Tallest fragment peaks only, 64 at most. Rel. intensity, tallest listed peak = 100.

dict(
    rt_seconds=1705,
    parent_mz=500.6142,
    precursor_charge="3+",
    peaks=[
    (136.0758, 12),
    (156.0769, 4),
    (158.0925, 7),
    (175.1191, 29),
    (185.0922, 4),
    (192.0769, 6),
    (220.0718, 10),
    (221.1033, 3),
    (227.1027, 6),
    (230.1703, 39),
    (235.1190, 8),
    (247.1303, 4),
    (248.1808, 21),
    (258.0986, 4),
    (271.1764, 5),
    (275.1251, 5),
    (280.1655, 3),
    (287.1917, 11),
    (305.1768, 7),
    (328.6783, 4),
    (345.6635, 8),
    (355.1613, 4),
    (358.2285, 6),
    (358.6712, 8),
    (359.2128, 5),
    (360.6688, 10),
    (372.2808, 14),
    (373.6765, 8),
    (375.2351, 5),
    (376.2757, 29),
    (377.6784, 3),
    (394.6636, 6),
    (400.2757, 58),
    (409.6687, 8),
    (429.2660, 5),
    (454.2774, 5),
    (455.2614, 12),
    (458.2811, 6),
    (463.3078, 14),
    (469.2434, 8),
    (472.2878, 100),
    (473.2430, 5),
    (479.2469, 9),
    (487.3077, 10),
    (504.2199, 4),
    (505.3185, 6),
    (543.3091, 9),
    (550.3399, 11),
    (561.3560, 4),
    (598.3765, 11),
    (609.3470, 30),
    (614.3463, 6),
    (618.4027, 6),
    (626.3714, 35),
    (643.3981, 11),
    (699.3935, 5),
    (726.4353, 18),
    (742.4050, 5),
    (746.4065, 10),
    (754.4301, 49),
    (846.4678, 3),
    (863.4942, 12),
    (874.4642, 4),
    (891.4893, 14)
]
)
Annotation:
  472.29 y(4)
  400.28 b(2)
  754.43 b(5)
  230.17 cleaved tag
  626.37 b(4)
  609.35 y(5)
  175.12 y(1)
  726.44 a(5)
  372.28 a(2)
  891.49 b(6)
  455.26 y(4)-NH3
  863.49 a(6)
  287.19 b(1)
  598.38 a(4)
  746.41 y(6)
  235.12 internal HP
  158.09 y(1)-NH3
  305.18 y(5) 2+
  227.10 internal PE
  275.13 internal HH
  454.28 y(4)-H2O
  375.24 y(3)
  271.18 y(2)-NH3
  185.09 internal PS
  355.16 internal PEQ
  247.13 internal HH-CO
  874.46 y(7)
Putative IDs:
- [TMT6plex]-GLPEQHHPSLR, almost certain
Modified residues: a TMT 6/10/11-plex tag on the N-terminus
Error: +0.0 ppm
Intensity explained: 64%
Backbone bonds with an ion: 8 of 10
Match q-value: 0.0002
Protein match: Cuticular protein 97Eb (Cpr97Eb, Q9VB81)
Species: Drosophila melanogaster
Neutral mass: 1498.821 Da

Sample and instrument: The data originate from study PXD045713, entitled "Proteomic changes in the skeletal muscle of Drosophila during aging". The sample was obtained from Drosophila melanogaster. The sample: run type: fraction series; strain: w1118; material: thorax (skeletal muscle), male; mixed conditions: age 1 week and 8 weeks; fraction: 13. Protein digestion was performed with trypsin. The peptide ions were fragmented by HCD; the mass spectrometer was Orbitrap Fusion.